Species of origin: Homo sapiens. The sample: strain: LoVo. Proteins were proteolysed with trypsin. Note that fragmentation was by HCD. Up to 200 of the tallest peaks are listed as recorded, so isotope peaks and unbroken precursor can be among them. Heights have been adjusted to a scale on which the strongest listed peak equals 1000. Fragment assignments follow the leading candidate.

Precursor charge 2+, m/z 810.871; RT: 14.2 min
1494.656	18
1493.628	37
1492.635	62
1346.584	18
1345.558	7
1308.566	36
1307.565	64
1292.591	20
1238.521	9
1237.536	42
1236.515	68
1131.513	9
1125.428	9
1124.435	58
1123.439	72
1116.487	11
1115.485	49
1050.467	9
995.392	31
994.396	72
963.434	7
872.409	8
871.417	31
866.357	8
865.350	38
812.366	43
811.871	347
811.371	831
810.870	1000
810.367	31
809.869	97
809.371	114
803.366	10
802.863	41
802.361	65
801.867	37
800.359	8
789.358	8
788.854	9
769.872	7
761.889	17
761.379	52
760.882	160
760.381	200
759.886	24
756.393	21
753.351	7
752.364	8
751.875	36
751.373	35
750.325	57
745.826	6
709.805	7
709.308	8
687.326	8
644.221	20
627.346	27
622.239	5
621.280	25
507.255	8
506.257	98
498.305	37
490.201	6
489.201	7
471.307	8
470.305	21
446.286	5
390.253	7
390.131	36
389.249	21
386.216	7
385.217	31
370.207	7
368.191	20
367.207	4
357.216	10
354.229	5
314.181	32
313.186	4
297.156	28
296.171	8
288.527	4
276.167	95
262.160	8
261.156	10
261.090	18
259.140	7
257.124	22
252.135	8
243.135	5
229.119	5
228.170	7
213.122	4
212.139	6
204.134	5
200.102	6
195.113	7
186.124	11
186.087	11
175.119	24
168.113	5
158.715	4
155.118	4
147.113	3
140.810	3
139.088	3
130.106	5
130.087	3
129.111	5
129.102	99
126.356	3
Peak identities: precursor++ = 810.870, precursor++ isotope = 811.371, precursor++ 2nd isotope = 811.871, y4+ = 506.257, y2+ = 276.167, y8+ = 994.396, y9+ = 1123.439, y10+ = 1236.515, precursor-NH3++ = 802.361, y11+ = 1307.565, y13+ = 1492.635, y9+ isotope = 1124.435, y6+ = 750.325, b10+ = 1115.485, precursor++ 3rd isotope = 812.366, precursor-NH3++ isotope = 802.863, y7+ = 865.350, precursor-H2O++ = 801.867, y13+ isotope = 1493.628, b5+ = 498.305, y11+ isotope = 1308.566, b3+ = 314.181, b8+ = 871.417, y8+ isotope = 995.392, b4+ = 385.217, b3-NH3+ = 297.156, b6+ = 627.346, y5+ = 621.280, y1+ = 175.119, internal GQA = 257.124, a5+ = 470.305, b7+ = 756.393, b4-NH3+ = 368.191, b10+ isotope = 1116.487, internal GQ = 186.087, b2+ = 186.124, precursor-NH3++ 2nd isotope = 803.366, y12-H2O++ = 709.308, b3-H2O+ = 296.171, y4+ isotope = 507.255, y7+ isotope = 866.357, a5+ isotope = 471.307, b4+ isotope = 386.216, y2-NH3+ = 259.140, internal GQAL = 370.207, y12-H2O++ isotope = 709.805, b12+ = 1345.558, internal QA = 200.102, internal LE = 243.135, b2-H2O+ = 168.113, b4-H2O+ = 367.207, internal QAL = 313.186
Likeliest peptide: KGQALEEDEDTETR (0.99)
Modifications: none
Formula: C64H105N19O30
Theoretical neutral mass: 1619.7275 Da
Backbone bonds with an ion: 12 of 13
Protein match: ALS2 C-terminal-like protein (ALS2CL, Q60I27)
Species: Homo sapiens
Neutral mass: 1619.727 Da